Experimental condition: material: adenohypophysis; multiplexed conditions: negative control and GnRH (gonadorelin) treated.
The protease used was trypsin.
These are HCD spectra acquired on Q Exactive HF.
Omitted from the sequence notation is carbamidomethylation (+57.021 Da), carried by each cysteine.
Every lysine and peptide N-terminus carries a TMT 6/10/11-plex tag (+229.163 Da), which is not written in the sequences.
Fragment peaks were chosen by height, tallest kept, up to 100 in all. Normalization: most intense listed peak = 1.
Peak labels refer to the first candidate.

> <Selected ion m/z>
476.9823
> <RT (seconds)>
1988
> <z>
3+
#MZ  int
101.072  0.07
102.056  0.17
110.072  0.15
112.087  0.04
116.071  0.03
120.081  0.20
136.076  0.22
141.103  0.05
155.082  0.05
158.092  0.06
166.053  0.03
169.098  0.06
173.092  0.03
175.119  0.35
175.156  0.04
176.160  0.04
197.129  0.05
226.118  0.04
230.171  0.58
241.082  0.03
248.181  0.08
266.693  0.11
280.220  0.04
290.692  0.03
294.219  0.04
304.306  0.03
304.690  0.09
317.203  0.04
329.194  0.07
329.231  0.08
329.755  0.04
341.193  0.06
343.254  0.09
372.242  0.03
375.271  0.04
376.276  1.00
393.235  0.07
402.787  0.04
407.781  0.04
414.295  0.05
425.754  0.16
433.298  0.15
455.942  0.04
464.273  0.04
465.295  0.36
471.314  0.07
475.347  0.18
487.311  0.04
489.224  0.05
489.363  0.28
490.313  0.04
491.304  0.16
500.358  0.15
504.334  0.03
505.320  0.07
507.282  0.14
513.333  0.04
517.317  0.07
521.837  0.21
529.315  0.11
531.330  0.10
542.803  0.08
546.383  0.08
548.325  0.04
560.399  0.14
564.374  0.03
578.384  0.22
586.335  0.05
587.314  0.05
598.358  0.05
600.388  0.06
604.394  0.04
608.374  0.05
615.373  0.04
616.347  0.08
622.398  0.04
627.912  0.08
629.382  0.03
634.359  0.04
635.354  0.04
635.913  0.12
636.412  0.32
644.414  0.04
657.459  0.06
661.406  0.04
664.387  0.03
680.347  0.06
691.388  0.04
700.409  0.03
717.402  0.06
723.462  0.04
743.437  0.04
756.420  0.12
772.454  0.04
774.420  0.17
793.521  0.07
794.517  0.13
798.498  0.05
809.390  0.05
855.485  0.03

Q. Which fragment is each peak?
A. 175.119 (y1); 500.358 (y4); 615.373 (y5); 743.437 (y6); 294.219 (b1(2+)); 407.781 (b3(2+)); 465.295 (b4(2+)); 521.837 (b5(2+)); 578.384 (b6(2+)); 627.912 (b7(2+)); 158.092 (y1-17); 598.358 (y5-17); 513.333 (b5-17(2+)); 471.314 (prec-17(3+)); 101.072 (immonium Q); 112.087 (immonium R-17); 230.171 (tag ion)

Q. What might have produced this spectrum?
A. KVQDLLVR 99%

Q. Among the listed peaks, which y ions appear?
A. y1, y4, y5 and y6.

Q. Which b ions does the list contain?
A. b1, b3, b4, b5, b6 and b7.

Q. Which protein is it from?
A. Bromodomain adjacent to zinc finger domain, 2A (Baz2a, A0ABK0LBX1), residues 902 to 909; it is shared, with other genes numbering 1.

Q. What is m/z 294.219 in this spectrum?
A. Identity of m/z 294.219: b1(2+) - the first residue (K), charge 2+.